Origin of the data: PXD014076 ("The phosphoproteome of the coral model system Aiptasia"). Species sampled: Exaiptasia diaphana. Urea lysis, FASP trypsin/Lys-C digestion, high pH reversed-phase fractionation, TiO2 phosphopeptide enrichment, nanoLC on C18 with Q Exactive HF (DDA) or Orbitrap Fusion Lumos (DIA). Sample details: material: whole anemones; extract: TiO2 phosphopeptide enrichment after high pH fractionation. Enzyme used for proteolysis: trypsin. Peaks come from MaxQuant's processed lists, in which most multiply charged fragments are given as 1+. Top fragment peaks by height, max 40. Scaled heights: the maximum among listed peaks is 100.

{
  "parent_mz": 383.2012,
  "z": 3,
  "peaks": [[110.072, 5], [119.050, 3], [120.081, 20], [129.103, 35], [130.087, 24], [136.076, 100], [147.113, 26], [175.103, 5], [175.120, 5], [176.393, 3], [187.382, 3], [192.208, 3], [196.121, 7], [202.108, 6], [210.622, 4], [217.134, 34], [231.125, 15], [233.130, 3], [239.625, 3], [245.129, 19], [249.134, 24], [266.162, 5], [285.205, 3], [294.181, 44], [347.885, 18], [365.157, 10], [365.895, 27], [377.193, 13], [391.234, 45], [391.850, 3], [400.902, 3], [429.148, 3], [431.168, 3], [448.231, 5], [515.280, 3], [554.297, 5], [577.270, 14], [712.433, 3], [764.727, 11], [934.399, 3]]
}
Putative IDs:
1. KHQAEYPFK (confidence 99%)
Modified residues: none | Monoisotopic mass: 1146.5822 Da | Precursor error: -0.4 ppm | Bonds covered: 6 of 8 | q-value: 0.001 | Organism: Exaiptasia diaphana | Measured neutral mass: 1146.582 Da
Annotated peaks: 147.113 = y1 | 294.181 = y2 | 391.234 = y3 | 196.121 = y3²⁺ | 554.297 = y4 | 266.162 = b2 | 233.130 = b4²⁺ | 129.103 = y1-H2O | 130.087 = y1-NH3 | 249.134 = b2-NH3 | 448.231 = b4-NH3 | 577.270 = b5-NH3 | 217.134 = internal PF-CO | 245.129 = internal PF | 110.072 = imm. H | 120.081 = imm. F | 136.076 = imm. Y